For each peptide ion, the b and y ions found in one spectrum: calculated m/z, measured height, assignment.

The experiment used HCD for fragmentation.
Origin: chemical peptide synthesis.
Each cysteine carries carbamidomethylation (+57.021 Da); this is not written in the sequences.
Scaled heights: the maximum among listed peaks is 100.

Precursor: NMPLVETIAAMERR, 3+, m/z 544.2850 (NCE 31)
[
166.114 | 1 (y2(2+))
175.119 | 4 (y1)
246.091 | 5 (b2)
331.220 | 3 (y2)
343.143 | 1 (b3)
474.258 | 2 (y8(2+))
538.779 | 7 (y9(2+))
588.314 | 20 (y10(2+))
591.303 | 1 (y4)
644.856 | 13 (y11(2+))
693.382 | 100 (y12(2+))
733.377 | 1 (y6)
758.902 | 1 (y13(2+))
846.461 | 1 (y7)
947.509 | 1 (y8)
]

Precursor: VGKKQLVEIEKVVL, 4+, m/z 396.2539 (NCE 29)
[
132.102 | 100 (y1)
157.097 | 5 (b2)
231.170 | 8 (y2)
327.719 | 8 (b6(2+))
377.253 | 25 (b7(2+))
418.259 | 6 (b11(3+))
433.275 | 6 (y11(3+))
441.774 | 30 (b8(2+))
451.282 | 39 (b12(3+))
458.334 | 22 (y4)
484.305 | 20 (b13(3+))
498.316 | 14 (b9(2+))
562.837 | 24 (b10(2+))
587.376 | 15 (y5)
626.885 | 38 (b11(2+))
654.430 | 53 (b6)
676.419 | 43 (b12(2+))
753.498 | 16 (b7)
882.541 | 21 (b8)
995.625 | 10 (b9)
1124.667 | 15 (b10)
]

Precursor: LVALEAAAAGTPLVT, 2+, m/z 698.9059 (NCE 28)
[
120.066 | 17 (y1)
213.160 | 40 (b2)
219.134 | 61 (y2)
284.197 | 50 (b3)
397.281 | 16 (b4)
429.271 | 100 (y4)
526.324 | 19 (b5)
530.318 | 6 (y5)
587.340 | 5 (y6)
597.361 | 22 (b6)
658.377 | 18 (y7)
668.398 | 37 (b7)
729.414 | 12 (y8)
739.435 | 52 (b8)
800.451 | 3 (y9)
810.472 | 45 (b9)
867.493 | 20 (b10)
871.488 | 4 (y10)
968.541 | 61 (b11)
1065.594 | 5 (b12)
1178.678 | 22 (b13)
]

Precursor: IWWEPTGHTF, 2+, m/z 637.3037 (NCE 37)
[
166.086 | 33 (y1)
267.134 | 8 (y2)
300.171 | 74 (b2)
330.161 | 4 (y6(2+))
404.193 | 18 (y3)
461.214 | 17 (y4)
486.250 | 10 (b3)
562.262 | 14 (y5)
659.315 | 100 (y6)
788.357 | 9 (y7)
974.437 | 15 (y8)
]

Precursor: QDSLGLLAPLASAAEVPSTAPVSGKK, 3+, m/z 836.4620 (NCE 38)
[
147.113 | 11 (y1)
244.093 | 12 (b2)
331.125 | 68 (b3)
332.229 | 6 (y3)
419.261 | 15 (y4)
444.209 | 6 (b4)
486.280 | 8 (y10(2+))
501.230 | 10 (b5)
518.330 | 3 (y5)
614.314 | 10 (b6)
615.382 | 66 (y6)
686.420 | 13 (y7)
727.398 | 5 (b7)
787.467 | 7 (y8)
798.436 | 9 (b8)
855.475 | 8 (y18(2+))
874.499 | 10 (y9)
971.552 | 100 (y10)
1070.620 | 11 (y11)
1199.663 | 14 (y12)
1270.700 | 12 (y13)
1341.737 | 5 (y14)
1428.769 | 9 (y15)
1499.806 | 5 (y16)
1709.943 | 6 (y18)
]

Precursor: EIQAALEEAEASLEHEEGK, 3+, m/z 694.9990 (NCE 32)
[
147.113 | 27 (y1)
204.134 | 51 (y2)
243.134 | 90 (b2)
333.177 | 21 (y3)
371.193 | 41 (b3)
442.230 | 15 (b4)
462.219 | 25 (y4)
464.722 | 11 (y8(2+))
500.241 | 15 (y9(2+))
513.267 | 15 (b5)
564.762 | 13 (y10(2+))
599.278 | 69 (y5)
600.281 | 42 (y11(2+))
664.802 | 46 (y12(2+))
728.321 | 50 (y6)
729.323 | 81 (y13(2+))
785.865 | 89 (y14(2+))
821.384 | 58 (y15(2+))
841.405 | 40 (y7)
856.902 | 54 (y16(2+))
920.932 | 28 (y17(2+))
928.437 | 91 (y8)
999.474 | 100 (y9)
1128.517 | 63 (y10)
1199.554 | 62 (y11)
1328.596 | 50 (y12)
1457.639 | 33 (y13)
1570.723 | 12 (y14)
]

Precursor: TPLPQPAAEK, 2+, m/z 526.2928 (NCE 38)
[
147.113 | 34 (y1)
199.108 | 48 (b2)
258.145 | 12 (y5(2+))
312.192 | 16 (b3)
347.193 | 12 (y3)
370.701 | 23 (y7(2+))
515.282 | 100 (y5)
643.341 | 7 (y6)
740.394 | 69 (y7)
853.478 | 12 (y8)
]

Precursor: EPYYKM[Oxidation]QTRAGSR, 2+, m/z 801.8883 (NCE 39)
[
175.119 | 100 (y1)
227.103 | 38 (b2)
319.172 | 28 (y3)
388.212 | 14 (y7(2+))
390.166 | 24 (b3)
390.210 | 58 (y4)
546.311 | 13 (y5)
737.367 | 48 (y12(2+))
775.417 | 20 (y7)
]

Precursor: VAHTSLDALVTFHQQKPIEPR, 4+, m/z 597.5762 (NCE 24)
[
171.113 | 8 (b2)
175.119 | 7 (y1)
272.172 | 28 (y2)
306.179 | 19 (y5(2+))
308.172 | 10 (b3)
398.203 | 10 (b8(2+))
454.745 | 19 (b9(2+))
460.918 | 12 (y11(3+))
493.940 | 23 (y12(3+))
496.251 | 5 (b5)
504.280 | 12 (b10(2+))
531.635 | 7 (y13(3+))
554.803 | 14 (b11(2+))
566.815 | 16 (y9(2+))
611.351 | 30 (y5)
640.349 | 20 (y10(2+))
690.873 | 100 (y11(2+))
694.044 | 20 (y18(3+))
706.044 | 14 (b19(3+))
724.362 | 14 (b7)
739.731 | 10 (y19(3+))
740.407 | 62 (y12(2+))
795.400 | 48 (b8)
824.926 | 12 (b15(2+))
908.484 | 25 (b9)
]

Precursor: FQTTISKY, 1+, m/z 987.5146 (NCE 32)
[
276.134 | 100 (b2)
310.176 | 22 (y2)
377.182 | 27 (b3)
397.208 | 35 (y3)
478.230 | 22 (b4)
510.292 | 17 (y4)
591.314 | 8 (b5)
611.340 | 12 (y5)
678.346 | 5 (b6)
712.388 | 17 (y6)
806.441 | 2 (b7)
840.446 | 2 (y7)
]

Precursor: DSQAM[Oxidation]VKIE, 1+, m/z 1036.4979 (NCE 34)
[
203.066 | 4 (b2)
261.145 | 8 (y2)
331.125 | 28 (b3)
389.239 | 59 (y3)
402.162 | 100 (b4)
488.308 | 24 (y4)
549.197 | 77 (b5)
635.343 | 8 (y5)
648.266 | 28 (b6)
706.380 | 6 (y6)
776.361 | 7 (b7)
834.439 | 2 (y7)
889.445 | 23 (b8)
921.471 | 11 (y8)
]

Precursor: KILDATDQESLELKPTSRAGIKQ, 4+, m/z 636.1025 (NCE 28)
[
147.076 | 100 (y1)
242.186 | 26 (b2)
275.171 | 6 (y2)
355.270 | 14 (b3)
379.208 | 3 (b7(2+))
470.297 | 18 (b4)
479.277 | 26 (y9(2+))
509.967 | 14 (y14(3+))
541.334 | 9 (b5)
543.325 | 21 (y10(2+))
551.275 | 6 (b10(2+))
552.981 | 5 (y15(3+))
599.867 | 16 (y11(2+))
642.382 | 13 (b6)
664.388 | 26 (y12(2+))
667.692 | 8 (y18(3+))
691.371 | 20 (y19(3+))
720.930 | 15 (y13(2+))
729.713 | 13 (y20(3+))
756.413 | 13 (b21(3+))
757.409 | 22 (b7)
764.446 | 45 (y14(2+))
767.408 | 25 (y21(3+))
799.111 | 29 (b22(3+))
805.103 | 12 (y22(3+))
828.968 | 20 (y15(2+))
885.468 | 14 (b8)
892.997 | 9 (y16(2+))
950.510 | 12 (y17(2+))
957.548 | 23 (y9)
1001.034 | 13 (y18(2+))
1014.510 | 10 (b9)
1036.553 | 11 (y19(2+))
1094.066 | 22 (y20(2+))
1101.542 | 9 (b10)
]